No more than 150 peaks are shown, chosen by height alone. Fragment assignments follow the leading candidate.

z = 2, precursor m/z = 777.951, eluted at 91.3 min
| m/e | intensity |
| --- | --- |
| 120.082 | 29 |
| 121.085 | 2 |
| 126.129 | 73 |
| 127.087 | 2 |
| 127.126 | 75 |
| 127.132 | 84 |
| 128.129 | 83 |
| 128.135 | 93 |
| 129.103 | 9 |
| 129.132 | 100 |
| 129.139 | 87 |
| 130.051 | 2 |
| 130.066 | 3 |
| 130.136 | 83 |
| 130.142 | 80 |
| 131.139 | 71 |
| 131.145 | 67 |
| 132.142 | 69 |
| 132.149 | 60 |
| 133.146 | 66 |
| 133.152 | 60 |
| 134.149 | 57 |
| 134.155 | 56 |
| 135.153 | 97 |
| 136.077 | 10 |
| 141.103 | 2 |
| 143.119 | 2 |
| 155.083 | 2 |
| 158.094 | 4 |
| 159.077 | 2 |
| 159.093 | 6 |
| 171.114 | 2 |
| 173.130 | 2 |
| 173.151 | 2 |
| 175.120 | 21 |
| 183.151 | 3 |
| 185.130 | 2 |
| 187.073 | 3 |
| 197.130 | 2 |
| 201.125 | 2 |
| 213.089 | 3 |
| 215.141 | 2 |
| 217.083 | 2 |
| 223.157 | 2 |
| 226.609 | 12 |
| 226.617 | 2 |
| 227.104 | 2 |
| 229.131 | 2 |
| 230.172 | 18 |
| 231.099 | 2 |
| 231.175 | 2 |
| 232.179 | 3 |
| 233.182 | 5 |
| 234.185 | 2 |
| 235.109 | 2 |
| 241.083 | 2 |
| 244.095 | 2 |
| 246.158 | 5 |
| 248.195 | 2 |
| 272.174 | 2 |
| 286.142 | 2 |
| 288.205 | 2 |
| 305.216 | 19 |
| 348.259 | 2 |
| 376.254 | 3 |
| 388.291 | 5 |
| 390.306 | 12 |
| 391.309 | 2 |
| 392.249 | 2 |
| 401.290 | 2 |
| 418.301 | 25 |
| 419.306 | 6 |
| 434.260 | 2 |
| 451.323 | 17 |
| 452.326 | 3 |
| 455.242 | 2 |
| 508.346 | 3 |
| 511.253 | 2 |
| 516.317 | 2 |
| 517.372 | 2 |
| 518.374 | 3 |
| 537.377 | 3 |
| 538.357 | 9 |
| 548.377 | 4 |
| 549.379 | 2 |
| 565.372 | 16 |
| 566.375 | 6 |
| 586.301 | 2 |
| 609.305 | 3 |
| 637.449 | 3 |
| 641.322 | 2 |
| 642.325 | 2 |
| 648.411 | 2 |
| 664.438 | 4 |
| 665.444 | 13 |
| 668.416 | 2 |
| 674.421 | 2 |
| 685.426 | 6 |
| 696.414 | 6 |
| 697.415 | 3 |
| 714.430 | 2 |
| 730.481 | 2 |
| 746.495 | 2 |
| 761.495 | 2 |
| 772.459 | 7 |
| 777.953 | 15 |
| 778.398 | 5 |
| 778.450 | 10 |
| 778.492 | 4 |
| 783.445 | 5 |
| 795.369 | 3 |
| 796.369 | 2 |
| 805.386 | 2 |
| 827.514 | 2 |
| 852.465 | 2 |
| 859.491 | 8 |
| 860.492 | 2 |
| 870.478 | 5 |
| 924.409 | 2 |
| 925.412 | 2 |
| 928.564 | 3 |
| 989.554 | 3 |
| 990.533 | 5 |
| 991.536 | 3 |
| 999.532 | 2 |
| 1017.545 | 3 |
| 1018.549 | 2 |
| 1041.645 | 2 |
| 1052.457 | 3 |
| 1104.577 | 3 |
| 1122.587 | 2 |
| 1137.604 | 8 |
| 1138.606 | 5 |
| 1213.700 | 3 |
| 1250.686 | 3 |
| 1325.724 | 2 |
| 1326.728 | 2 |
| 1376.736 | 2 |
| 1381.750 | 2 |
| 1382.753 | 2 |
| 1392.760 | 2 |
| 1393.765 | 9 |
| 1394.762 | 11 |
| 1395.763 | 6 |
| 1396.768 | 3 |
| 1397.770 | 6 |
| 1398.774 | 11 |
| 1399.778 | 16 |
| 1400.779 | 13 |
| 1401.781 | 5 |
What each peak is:
imm(F)	120.082
imm(F) 13C	121.085
reporter ion	126.129
reporter ion	127.126
reporter ion	127.132
reporter ion	128.129
reporter ion	128.135
reporter ion	129.132
reporter ion	129.139
reporter ion	130.136
reporter ion	130.142
reporter ion	131.139
reporter ion	131.145
reporter ion	132.142
reporter ion	132.149
reporter ion	133.146
reporter ion	133.152
reporter ion	134.149
reporter ion	134.155
reporter ion	135.153
intact tag	305.216
a1	390.306
a1 13C	391.309
b1	418.301
b1 13C	419.306
y1	451.323
y1 13C	452.326
a2	537.377
y2	538.357
b2	565.372
b2 13C	566.375
a3	668.416
y3	685.426
b3	696.414
b3 13C	697.415
y4	772.459
precursor++	777.953
precursor++ 13C	778.450
b4	783.445
b5-H2O	852.465
y5	859.491
y5 13C	860.492
b5	870.478
a6	989.554
y6	990.533
y6 13C	991.536
b6-H2O	999.532
b6	1017.545
b6 13C	1018.549
b7	1104.577
y7	1137.604
y7 13C	1138.606
Putative peptide: (tmtpro)-LFMSSFSK(tmtpro) - 0.99
Modifications: a TMTpro tag on the N-terminus and a TMTpro tag on K8
Molecular formula: C60[13C]14H117N11[15N]4O18S
Explained intensity: 82%
Cleavages seen: 7 of 7
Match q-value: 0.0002
From protein: 1-phosphatidylinositol 4,5-bisphosphate phosphodiesterase eta-2 (Plch2, A2AP18)
Residues: 656-663
Organism: Mus musculus
Precursor neutral mass: 1553.887 Da
Order not shown by the fragments: none

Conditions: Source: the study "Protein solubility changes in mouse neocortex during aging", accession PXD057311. The sample is from Mus musculus. The sample: run type: fraction series; material: neocortex; fraction: basic pH fraction 54. The protease here was trypsin. For these measurements the instrument was Orbitrap Exploris 480 and fragmentation was done by HCD.